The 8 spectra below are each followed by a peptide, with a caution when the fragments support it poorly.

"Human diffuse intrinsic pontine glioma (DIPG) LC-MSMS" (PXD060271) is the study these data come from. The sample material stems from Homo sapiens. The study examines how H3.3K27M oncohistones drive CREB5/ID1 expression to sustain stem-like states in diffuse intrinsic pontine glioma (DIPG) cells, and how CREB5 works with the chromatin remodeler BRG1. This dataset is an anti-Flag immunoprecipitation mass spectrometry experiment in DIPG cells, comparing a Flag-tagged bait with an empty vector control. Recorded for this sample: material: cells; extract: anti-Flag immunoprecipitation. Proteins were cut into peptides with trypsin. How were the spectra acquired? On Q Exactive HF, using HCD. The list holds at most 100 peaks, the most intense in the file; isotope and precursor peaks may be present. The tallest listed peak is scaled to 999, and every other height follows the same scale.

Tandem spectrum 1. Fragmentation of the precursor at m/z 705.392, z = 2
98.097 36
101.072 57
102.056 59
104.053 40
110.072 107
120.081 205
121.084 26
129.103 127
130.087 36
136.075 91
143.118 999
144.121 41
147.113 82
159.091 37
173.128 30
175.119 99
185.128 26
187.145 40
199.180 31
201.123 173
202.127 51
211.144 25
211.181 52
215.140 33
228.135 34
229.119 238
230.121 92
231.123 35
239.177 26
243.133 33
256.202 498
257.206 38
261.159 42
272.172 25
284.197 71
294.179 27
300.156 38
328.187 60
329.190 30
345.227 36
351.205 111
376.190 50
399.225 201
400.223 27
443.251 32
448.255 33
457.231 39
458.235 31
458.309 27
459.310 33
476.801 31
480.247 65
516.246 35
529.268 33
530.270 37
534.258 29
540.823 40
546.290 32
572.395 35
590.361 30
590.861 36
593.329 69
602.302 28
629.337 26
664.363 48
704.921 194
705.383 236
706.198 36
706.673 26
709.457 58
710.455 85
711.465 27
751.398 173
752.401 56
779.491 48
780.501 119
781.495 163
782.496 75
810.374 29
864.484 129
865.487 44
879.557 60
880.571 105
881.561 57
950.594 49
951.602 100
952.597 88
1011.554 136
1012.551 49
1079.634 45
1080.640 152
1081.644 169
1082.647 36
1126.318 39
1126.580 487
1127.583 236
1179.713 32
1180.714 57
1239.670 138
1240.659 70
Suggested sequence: (+57.02)-IIDFLSALEGFK
Confidence in the match: 85%
Calculated monoisotopic mass: 1408.7602 Da | Bonds covered: 11 of 11
Assignments: {"143.118": "a1", "256.202": "a2", "1126.580": "y10", "229.119": "int(ID)", "1127.583": "y10 13C", "120.081": "imm. F", "399.225": "b3", "201.123": "int(LS)", "751.398": "y7", "1239.670": "y11", "1011.554": "y9", "864.484": "y8", "129.103": "y1-H2O", "351.205": "y3", "230.121": "int(ID) 13C", "147.113": "y1", "284.197": "b2", "593.329": "y5", "480.247": "y4", "102.056": "imm. E", "752.401": "y7 13C", "202.127": "int(LS) 13C", "376.190": "int(IDF)", "1012.551": "y9 13C", "664.363": "y6", "865.487": "y8 13C", "261.159": "int(FL)", "144.121": "a1 13C", "257.206": "a2 13C", "300.156": "int(LEG)", "130.087": "y1-NH3", "231.123": "int(ID) 13C2", "215.140": "int(LE-CO)", "243.133": "int(LE)", "546.290": "b4", "173.128": "int(LS-CO)", "294.179": "y2", "121.084": "imm. F 13C", "185.128": "int(AL)"}

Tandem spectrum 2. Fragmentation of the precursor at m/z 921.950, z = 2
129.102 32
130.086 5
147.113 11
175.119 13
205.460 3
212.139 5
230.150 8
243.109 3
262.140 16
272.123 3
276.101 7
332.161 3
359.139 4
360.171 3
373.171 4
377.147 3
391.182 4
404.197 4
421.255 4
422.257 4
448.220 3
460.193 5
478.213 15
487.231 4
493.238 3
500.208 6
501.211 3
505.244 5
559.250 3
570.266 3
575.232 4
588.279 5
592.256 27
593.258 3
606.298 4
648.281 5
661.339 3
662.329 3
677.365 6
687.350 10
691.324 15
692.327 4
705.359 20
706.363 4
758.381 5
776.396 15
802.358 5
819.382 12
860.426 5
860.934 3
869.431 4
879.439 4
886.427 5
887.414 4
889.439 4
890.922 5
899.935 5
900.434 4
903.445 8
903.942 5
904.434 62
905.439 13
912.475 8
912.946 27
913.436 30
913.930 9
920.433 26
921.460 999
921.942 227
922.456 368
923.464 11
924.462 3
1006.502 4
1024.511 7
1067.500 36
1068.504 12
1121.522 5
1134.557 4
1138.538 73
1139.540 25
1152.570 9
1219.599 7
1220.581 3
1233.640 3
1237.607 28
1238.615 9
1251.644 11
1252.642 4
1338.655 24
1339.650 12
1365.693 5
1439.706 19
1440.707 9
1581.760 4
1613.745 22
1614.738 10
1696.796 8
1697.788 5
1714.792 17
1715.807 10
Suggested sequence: KTC(+71.04)TTVAFTQVNSEDK
Confidence in the match: 90%
Calculated monoisotopic mass: 1841.8829 Da | Bonds covered: 14 of 15
Assignments: {"1138.538": "y10", "1067.500": "y9", "129.102": "y1-H2O", "913.436": "precursor-NH3^2", "1237.607": "y11", "592.256": "y5", "912.946": "precursor-H2O^2", "1139.540": "y10 13C", "1338.655": "y12", "1613.745": "y14", "705.359": "b6", "1439.706": "y13", "1714.792": "y15", "262.140": "y2", "478.213": "y4", "691.324": "y6", "776.396": "b7", "819.382": "y7", "1339.650": "y12 13C", "1068.504": "y9 13C", "1251.644": "b11", "147.113": "y1", "1614.738": "y14 13C", "1715.807": "y15 13C", "687.350": "b6-H2O", "1440.707": "y13 13C", "1238.615": "y11 13C", "913.930": "precursor-NH3^2 13C", "1152.570": "b10", "1696.796": "b15", "230.150": "b2", "1024.511": "b9", "1219.599": "y11-H2O", "276.101": "int(TC(+71.04))", "677.365": "a6", "1121.522": "y10-NH3", "588.279": "b5-H2O", "1365.693": "b12", "130.086": "y1-NH3", "1697.788": "b15 13C", "212.139": "b2-H2O", "802.358": "y7-NH3", "505.244": "b4", "758.381": "b7-H2O", "391.182": "y3", "1581.760": "b14", "404.197": "b3", "1134.557": "b10-H2O", "575.232": "y5-NH3", "487.231": "b4-H2O", "1006.502": "b9-H2O", "359.139": "int(TC(+71.04)T-H2O)", "373.171": "y3-H2O", "706.363": "b6 13C", "606.298": "b5", "1252.642": "b11 13C", "692.327": "y6 13C", "377.147": "int(TC(+71.04)T)", "448.220": "int(AFTQ)", "593.258": "y5 13C", "1220.581": "y11-NH3", "1233.640": "b11-H2O"}

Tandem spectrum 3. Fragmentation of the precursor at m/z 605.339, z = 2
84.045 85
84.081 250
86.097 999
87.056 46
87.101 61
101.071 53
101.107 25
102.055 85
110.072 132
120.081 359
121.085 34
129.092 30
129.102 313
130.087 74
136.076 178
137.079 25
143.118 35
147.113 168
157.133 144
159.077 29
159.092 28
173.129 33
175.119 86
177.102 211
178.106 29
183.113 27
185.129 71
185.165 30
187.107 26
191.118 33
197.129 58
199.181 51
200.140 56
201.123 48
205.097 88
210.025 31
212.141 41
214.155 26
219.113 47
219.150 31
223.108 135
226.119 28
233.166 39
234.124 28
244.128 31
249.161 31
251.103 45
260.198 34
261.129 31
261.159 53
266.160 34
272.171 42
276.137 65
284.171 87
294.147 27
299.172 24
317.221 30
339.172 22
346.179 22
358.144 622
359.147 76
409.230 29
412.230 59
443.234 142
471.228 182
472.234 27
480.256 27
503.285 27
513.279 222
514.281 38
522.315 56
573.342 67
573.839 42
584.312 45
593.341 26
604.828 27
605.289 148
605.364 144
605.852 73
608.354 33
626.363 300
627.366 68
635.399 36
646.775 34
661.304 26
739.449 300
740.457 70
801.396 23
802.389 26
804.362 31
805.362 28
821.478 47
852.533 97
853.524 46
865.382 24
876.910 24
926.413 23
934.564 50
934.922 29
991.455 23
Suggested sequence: (-18.01)-EVM(+15.99)ILITGAHK
Confidence in the match: 75%
Assignments: {"86.097": "imm. L/I", "358.144": "b3", "129.102": "y1-H2O", "739.449": "y7", "626.363": "y6", "84.081": "imm. K-NH3", "513.279": "y5", "471.228": "b4", "147.113": "y1", "443.234": "a4", "110.072": "imm. H", "852.533": "y8", "284.171": "y2", "102.055": "imm. E", "84.045": "a1", "359.147": "b3 13C", "130.087": "y1-NH3", "740.457": "y7 13C", "627.366": "y6 13C", "573.342": "precursor-CH4SO^2", "87.101": "imm. L/I 13C", "412.230": "y4", "584.312": "b5", "573.839": "precursor-CH4SO^2 13C", "514.281": "y5 13C", "266.160": "y2-H2O", "608.354": "y6-H2O", "261.129": "int(M(+15.99)I)", "159.077": "int(TG)", "472.234": "b4 13C", "183.113": "a2", "294.147": "b3-CH4SO", "101.107": "imm. K"}

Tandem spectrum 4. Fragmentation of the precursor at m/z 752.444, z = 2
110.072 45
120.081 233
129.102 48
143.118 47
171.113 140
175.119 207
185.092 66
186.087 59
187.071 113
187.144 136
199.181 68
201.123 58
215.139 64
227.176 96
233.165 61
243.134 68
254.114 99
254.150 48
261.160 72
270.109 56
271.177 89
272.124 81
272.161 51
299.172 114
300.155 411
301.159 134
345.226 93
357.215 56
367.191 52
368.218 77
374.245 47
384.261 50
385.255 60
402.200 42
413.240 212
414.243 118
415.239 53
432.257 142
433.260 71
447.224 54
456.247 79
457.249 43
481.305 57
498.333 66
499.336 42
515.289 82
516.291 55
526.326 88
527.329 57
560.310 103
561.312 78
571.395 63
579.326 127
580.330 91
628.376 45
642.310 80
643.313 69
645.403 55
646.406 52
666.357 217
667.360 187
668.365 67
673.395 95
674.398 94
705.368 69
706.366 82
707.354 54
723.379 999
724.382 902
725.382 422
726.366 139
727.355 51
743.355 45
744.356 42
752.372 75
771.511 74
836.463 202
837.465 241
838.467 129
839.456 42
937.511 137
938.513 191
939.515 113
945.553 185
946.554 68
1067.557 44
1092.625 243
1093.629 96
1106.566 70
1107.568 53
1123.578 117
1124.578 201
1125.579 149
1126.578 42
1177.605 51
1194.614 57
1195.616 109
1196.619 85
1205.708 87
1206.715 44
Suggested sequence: GGALLFC(+71.04)TVGILLR
Confidence in the match: 90%
Calculated monoisotopic mass: 1502.8643 Da | Bonds covered: 7 of 13
Assignments: {"1092.625": "y9", "120.081": "imm. F", "175.119": "y1", "945.553": "y8", "299.172": "b4", "1093.629": "y9 13C", "271.177": "y2-NH3", "1205.708": "y10", "771.511": "y7", "946.554": "y8 13C", "571.395": "y5", "186.087": "b3", "384.261": "y3-NH3", "1206.715": "y10 13C"}

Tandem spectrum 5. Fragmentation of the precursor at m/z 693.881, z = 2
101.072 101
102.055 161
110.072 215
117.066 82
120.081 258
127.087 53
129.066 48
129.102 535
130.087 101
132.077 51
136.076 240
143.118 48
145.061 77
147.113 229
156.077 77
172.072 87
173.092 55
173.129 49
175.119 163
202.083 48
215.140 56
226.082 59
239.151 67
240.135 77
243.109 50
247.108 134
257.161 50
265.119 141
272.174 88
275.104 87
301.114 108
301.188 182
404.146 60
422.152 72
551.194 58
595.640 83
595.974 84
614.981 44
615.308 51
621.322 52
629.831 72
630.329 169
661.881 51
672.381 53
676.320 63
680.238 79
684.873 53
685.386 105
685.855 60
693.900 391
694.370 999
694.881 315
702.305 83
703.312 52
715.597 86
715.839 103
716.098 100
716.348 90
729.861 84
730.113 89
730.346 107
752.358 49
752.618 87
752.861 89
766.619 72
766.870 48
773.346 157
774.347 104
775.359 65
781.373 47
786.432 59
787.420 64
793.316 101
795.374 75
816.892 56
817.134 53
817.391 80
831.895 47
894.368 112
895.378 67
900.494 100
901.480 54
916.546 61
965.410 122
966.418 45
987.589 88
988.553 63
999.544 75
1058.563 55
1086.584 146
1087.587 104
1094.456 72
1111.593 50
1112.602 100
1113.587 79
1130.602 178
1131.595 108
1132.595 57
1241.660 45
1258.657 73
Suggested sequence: KQMVIDVLHPGK plus a sodium ion in place of a proton (+21.982 Da), site not determined
Confidence in the match: 90%
Assignments: {"129.102": "y1-H2O", "147.113": "y1", "110.072": "imm. H", "301.188": "y3", "1130.602": "y10", "1086.584": "b9", "1087.587": "b9 13C", "101.072": "imm. Q", "130.087": "y1-NH3", "900.494": "y8", "1112.602": "y10-H2O", "1113.587": "y10-NH3", "240.135": "b2-NH3", "999.544": "y9", "1258.657": "y11", "629.831": "y11^2", "239.151": "b2-H2O", "787.420": "y7", "684.873": "precursor-H2O^2", "621.322": "y11-NH3^2", "257.161": "b2"}

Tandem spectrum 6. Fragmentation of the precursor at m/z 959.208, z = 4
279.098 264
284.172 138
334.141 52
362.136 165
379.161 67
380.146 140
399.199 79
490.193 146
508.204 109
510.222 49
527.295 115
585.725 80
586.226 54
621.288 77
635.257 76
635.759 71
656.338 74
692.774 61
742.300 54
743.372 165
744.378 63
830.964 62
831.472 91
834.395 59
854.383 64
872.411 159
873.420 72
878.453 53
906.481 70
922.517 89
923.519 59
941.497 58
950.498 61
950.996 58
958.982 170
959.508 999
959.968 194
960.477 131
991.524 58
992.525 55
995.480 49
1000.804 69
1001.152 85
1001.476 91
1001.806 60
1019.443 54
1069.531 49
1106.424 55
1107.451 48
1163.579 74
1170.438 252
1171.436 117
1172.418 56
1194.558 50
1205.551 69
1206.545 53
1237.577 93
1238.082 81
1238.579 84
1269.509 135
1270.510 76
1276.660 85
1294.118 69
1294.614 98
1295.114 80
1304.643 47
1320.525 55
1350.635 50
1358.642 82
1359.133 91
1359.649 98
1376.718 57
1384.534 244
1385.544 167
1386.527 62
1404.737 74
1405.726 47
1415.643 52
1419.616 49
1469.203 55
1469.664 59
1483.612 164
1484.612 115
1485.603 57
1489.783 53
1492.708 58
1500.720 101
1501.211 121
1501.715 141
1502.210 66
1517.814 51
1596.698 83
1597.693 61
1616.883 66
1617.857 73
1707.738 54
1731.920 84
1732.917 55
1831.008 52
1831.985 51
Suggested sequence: DYTQINVGNLELSANHNILQIVDVC(+47.98)M(+15.99)ESEKDHK
Confidence in the match: 90%
Calculated monoisotopic mass: 3832.7884 Da | Bonds covered: 20 of 32
Assignments: {"279.098": "b2", "1170.438": "y9", "1384.534": "y11", "1385.544": "y11 13C", "362.136": "b3-H2O", "743.372": "y6", "1483.612": "y12", "872.411": "y7", "490.193": "b4-H2O", "1501.715": "y26^2 13C2", "380.146": "b3", "284.172": "y2", "1269.509": "y10", "1501.211": "y26^2 13C", "1171.436": "y9 13C", "527.295": "y4", "1484.612": "y12 13C", "508.204": "b4", "1500.720": "y26^2", "1294.614": "y22^2 13C", "1237.577": "y21^2", "1359.133": "y23^2 13C", "1238.579": "y21^2 13C2", "1596.698": "y13", "1358.642": "y23^2", "1238.082": "y21^2 13C", "585.725": "y9^2", "1295.114": "y22^2 13C2", "399.199": "y3", "621.288": "b5", "1270.510": "y10 13C", "635.257": "y10^2", "656.338": "y5", "873.420": "y7 13C", "635.759": "y10^2 13C", "1294.118": "y22^2", "1000.804": "y26^3", "1502.210": "y26^2 13C3", "744.378": "y6 13C", "692.774": "y11^2", "1597.693": "y13 13C", "834.395": "b7", "1485.603": "y12 13C2", "1019.443": "y8", "586.226": "y9^2 13C", "1707.738": "y14-NH3", "742.300": "y12^2", "1419.616": "y12-CH4SO", "510.222": "y8^2"}

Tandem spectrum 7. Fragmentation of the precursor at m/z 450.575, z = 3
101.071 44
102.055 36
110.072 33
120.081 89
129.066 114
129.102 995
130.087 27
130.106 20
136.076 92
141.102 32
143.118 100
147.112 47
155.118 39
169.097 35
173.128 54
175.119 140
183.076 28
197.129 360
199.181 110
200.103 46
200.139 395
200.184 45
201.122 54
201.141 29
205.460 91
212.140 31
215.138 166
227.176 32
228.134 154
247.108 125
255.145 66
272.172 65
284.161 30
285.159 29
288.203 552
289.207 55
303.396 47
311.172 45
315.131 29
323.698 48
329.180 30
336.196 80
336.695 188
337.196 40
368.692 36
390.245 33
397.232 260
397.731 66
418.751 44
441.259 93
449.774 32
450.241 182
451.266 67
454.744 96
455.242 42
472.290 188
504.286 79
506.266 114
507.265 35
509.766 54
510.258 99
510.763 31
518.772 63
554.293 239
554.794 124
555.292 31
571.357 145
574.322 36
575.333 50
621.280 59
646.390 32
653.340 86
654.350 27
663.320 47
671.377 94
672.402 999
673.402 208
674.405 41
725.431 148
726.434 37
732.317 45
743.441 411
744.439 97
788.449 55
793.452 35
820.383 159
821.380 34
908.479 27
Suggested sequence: EIAQDFK(+14.02)TDLR
Confidence in the match: 75%
Close rivals: EIAQDFKTD(+14.02)LR, 15%
The fragments leave the site open.
Assignments (best match): {"288.203": "y2", "397.232": "y6^2", "554.293": "y9^2", "215.138": "a2", "175.119": "y1", "554.794": "y9^2 13C", "510.258": "y8-NH3^2", "454.744": "y7^2", "120.081": "imm. F", "504.286": "y4", "397.731": "y6^2 13C", "518.772": "y8^2", "289.207": "y2 13C", "509.766": "y8-H2O^2", "323.698": "y5^2", "101.071": "imm. Q", "455.242": "y7^2 13C", "102.055": "a1", "793.452": "y6", "646.390": "y5", "510.763": "y8-NH3^2 13C", "555.292": "y9^2 13C2", "315.131": "int(AQD)", "908.479": "y7"}

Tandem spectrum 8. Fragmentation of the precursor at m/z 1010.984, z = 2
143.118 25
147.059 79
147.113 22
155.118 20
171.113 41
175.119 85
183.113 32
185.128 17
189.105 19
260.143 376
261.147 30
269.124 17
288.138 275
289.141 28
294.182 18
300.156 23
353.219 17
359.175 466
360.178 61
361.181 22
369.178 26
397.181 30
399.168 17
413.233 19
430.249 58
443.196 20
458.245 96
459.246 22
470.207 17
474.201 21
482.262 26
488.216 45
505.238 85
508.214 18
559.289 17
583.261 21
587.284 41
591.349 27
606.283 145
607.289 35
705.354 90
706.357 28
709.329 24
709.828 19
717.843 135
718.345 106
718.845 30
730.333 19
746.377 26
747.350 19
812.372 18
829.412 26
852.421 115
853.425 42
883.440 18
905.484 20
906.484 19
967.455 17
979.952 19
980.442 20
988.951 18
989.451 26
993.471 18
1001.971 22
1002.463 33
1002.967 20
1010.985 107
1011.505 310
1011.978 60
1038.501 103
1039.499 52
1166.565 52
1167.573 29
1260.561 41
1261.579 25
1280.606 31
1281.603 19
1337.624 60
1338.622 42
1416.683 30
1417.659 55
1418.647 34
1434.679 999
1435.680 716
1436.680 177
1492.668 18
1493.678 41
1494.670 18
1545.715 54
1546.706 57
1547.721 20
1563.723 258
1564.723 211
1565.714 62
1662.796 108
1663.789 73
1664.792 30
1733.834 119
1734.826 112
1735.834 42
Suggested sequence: C(+71.04)IAVEPGNQWFVTGSADR
Confidence in the match: 70%
Assignments: {"1434.679": "y13", "1435.680": "y13 13C", "359.175": "b3", "260.143": "a2", "288.138": "b2", "1563.723": "y14", "1564.723": "y14 13C", "1436.680": "y13 13C2", "606.283": "y6", "717.843": "y13^2", "1733.834": "y16", "852.421": "y8", "1734.826": "y16 13C", "1662.796": "y15", "1010.985": "precursor^2", "718.345": "y13^2 13C", "1038.501": "y9", "458.245": "b4", "705.354": "y7", "175.119": "y1", "505.238": "y5", "147.059": "a1", "1663.789": "y15 13C", "1565.714": "y14 13C2", "360.178": "b3 13C", "1337.624": "y12", "430.249": "a4", "1546.706": "y14-NH3", "1417.659": "y13-NH3", "1545.715": "y14-H2O", "1166.565": "y10", "1039.499": "y9 13C", "488.216": "y5-NH3", "1735.834": "y16 13C2", "1338.622": "y12 13C", "853.425": "y8 13C", "171.113": "int(AV)", "587.284": "b5", "607.289": "y6 13C", "1002.463": "precursor-NH3^2", "1280.606": "y11", "1664.792": "y15 13C2", "718.845": "y13^2 13C2", "397.181": "int(PGNQ)", "261.147": "a2 13C", "1167.573": "y10 13C", "289.141": "b2 13C", "706.357": "y7 13C", "143.118": "int(AV-CO)", "709.329": "y13-NH3^2", "300.156": "int(AVE)", "1001.971": "precursor-H2O^2", "459.246": "b4 13C", "361.181": "b3 13C2", "583.261": "int(PGNQW)", "1547.721": "y14-NH3 13C", "1002.967": "precursor-NH3^2 13C", "730.333": "int(PGNQWF)", "1281.603": "y11 13C", "709.828": "y13-NH3^2 13C", "185.128": "int(IA)", "269.124": "int(PGN)", "559.289": "a5"}